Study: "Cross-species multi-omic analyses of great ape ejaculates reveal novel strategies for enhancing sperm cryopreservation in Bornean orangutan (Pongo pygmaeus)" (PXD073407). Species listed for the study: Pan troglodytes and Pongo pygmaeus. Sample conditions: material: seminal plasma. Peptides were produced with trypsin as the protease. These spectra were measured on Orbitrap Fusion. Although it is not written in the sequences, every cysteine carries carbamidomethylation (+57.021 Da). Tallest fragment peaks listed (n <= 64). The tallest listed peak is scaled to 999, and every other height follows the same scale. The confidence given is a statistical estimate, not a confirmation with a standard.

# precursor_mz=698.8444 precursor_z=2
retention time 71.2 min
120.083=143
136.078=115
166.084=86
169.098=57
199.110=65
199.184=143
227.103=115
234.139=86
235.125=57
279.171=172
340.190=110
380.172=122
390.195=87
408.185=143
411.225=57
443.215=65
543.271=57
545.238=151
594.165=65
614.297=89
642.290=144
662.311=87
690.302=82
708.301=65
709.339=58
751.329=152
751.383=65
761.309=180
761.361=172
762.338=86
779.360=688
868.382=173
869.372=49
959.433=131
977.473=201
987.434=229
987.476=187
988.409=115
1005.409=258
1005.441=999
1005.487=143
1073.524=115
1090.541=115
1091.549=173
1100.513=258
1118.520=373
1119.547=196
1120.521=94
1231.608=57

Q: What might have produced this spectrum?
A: HPYFYAPELLF
Confidence in the match: high

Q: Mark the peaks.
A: 120.083 [immonium F] | 136.078 [immonium Y] | 166.084 [y1] | 169.098 [internal AP] | 227.103 [internal PE] | 279.171 [y2] | 380.172 [b3-H2O] | 545.238 [b4] | 642.290 [internal PYFYA] | 690.302 [b5-H2O] | 708.301 [b5] | 779.360 [b6] | 987.434 [b8-H2O] | 1005.441 [b8] | 1100.513 [b9-H2O] | 1118.520 [b9] | 1231.608 [b10]

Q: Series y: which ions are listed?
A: y1 and y2.

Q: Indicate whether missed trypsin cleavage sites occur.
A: None.

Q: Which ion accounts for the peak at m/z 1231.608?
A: At m/z 1231.608 the ion is b10, which denotes the first 10 residues (HPYFYAPELL), charge 1+.

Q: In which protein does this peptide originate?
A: Albumin (ALB, P02768, Homo sapiens), residues 170 to 180; number of other genes with the same peptide: 2.